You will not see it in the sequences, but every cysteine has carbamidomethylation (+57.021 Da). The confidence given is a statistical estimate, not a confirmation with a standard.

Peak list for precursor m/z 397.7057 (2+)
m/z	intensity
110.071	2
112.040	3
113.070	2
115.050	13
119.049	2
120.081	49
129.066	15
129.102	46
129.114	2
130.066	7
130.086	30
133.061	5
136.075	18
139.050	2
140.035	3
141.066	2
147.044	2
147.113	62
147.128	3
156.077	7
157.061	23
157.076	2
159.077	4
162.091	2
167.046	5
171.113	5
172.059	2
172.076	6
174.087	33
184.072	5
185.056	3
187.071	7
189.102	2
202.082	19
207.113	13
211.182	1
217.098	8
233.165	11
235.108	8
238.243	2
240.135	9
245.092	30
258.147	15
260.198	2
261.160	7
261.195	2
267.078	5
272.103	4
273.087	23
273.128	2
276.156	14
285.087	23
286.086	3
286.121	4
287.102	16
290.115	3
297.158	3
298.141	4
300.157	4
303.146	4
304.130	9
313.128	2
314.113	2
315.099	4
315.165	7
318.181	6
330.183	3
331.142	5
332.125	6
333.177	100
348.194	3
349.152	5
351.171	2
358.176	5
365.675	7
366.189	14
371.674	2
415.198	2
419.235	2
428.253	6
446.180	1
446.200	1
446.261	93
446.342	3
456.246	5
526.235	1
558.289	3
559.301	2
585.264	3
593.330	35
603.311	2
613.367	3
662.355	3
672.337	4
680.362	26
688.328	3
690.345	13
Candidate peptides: {"NSFLGEK": 0.99}
Formula: C35H55N9O12; Calculated monoisotopic mass: 793.3970 Da; Error: -0.2 ppm; Share of listed intensity explained: 64%; Backbone bonds with an ion: 6 of 6; Source protein: Complement C4-A (C4A, P0C0L4); Organism: Homo sapiens; Neutral mass: 793.397 Da; Specificity: one end was not made by the enzyme; Residues whose order the peaks leave open: none
Fragment assignments: 120.081 F immonium | 129.102 y1-H2O | 130.086 y1-NH3 | 147.113 y1 | 159.077 GE-CO internal | 171.113 LG internal | 174.087 a2 | 184.072 b2-H2O | 185.056 b2-NH3 | 187.071 GE internal | 202.082 b2 | 207.113 SF-CO internal | 217.098 SF-H2O internal | 233.165 FL-CO internal | 235.108 SF internal | 258.147 y2-H2O | 261.160 FL internal | 276.156 y2 | 300.157 LGE internal | 315.165 y3-H2O | 318.181 FLG internal | 330.183 SFL-H2O internal | 331.142 b3-H2O | 332.125 b3-NH3 | 333.177 y3 | 348.194 SFL internal | 349.152 b3 | 428.253 y4-H2O | 446.261 y4 | 593.330 y5 | 662.355 y6-H2O | 680.362 y6

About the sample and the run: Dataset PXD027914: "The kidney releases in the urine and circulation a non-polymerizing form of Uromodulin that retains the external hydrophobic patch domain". The sample analysed here came from Homo sapiens. Sample details: material: urine; method: Orbitrap Exploris 480, FAIMS 3 compensation voltages, 180 min gradient. Digest: trypsin. Fragmentation = HCD.